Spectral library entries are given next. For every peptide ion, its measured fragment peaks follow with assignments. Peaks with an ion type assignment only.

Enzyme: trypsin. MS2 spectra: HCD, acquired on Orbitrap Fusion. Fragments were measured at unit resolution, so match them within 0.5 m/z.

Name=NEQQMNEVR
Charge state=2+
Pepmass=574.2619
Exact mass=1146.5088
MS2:
(175.2 29) [y1]
(216.2 44) [a2]
(226.1 25) [b2-H2O]
(244.1 38) [b2]
(257.1 11) [y2-NH3]
(274.2 37) [y2]
(354.2 6) [b3-H2O]
(355.2 10) [b3-NH3]
(372.1 27) [b3]
(373.2 5) [b3 13C]
(403.3 18) [y3]
(443.8 36) [y7-H2O(2+)]
(452.8 6) [y7(2+)]
(483.2 8) [b4-NH3]
(499.2 6) [y4-H2O]
(500.2 22) [b4]
(517.4 62) [y4]
(518.4 13) [y4 13C]
(565.5 9) [p-H2O(2+)]
(614.2 6) [b5-NH3]
(631.3 10) [b5]
(648.4 81) [y5]
(649.4 22) [y5 13C]
(758.4 7) [y6-H2O]
(759.4 20) [y6-NH3]
(760.3 7) [y6-NH3 13C]
(776.4 100) [y6]
(777.4 32) [y6 13C]
(886.4 6) [y7-H2O]
(887.4 26) [y7-NH3]
(888.4 10) [y7-NH3 13C]
(904.5 96) [y7]
(905.4 38) [y7 13C]
Estimated confidence: 99%

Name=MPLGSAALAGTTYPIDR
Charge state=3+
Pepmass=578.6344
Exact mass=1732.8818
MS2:
(136.0 36) [immonium Y]
(175.1 28) [y1]
(250.8 33) [y4(2+)]
(371.3 15) [b8(2+)]
(403.2 13) [y3]
(476.9 13) [b11-H2O(2+)]
(500.4 100) [y4]
(501.4 31) [y4 13C]
(628.3 38) [b7]
(663.3 42) [y5]
(664.3 16) [y5 13C]
(741.3 31) [b8]
(742.3 17) [b8 13C]
(764.4 31) [y6]
(765.4 14) [y6 13C]
(812.5 13) [b9]
(869.4 13) [b10]
(922.4 17) [y8]
(923.4 13) [y8 13C]
Estimated confidence: 99%

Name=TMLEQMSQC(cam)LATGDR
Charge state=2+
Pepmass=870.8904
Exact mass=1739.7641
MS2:
(157.2 18) [y1-H2O]
(175.0 18) [y1]
(205.1 38) [a2]
(233.1 50) [b2]
(346.2 46) [b3]
(448.3 42) [y4]
(475.3 22) [b4]
(519.3 42) [y5]
(632.4 24) [y6]
(792.4 29) [y7]
(793.3 14) [y7 13C]
(920.4 40) [y8]
(1007.5 100) [y9]
(1008.5 28) [y9 13C]
(1138.5 69) [y10]
(1139.6 21) [y10 13C]
(1249.5 18) [y11-NH3]
(1265.6 14) [a11]
(1266.5 48) [y11]
(1267.6 11) [y11 13C]
(1395.6 32) [y12]
(1396.6 13) [y12 13C]
(1508.7 10) [y13]
Estimated confidence: 99%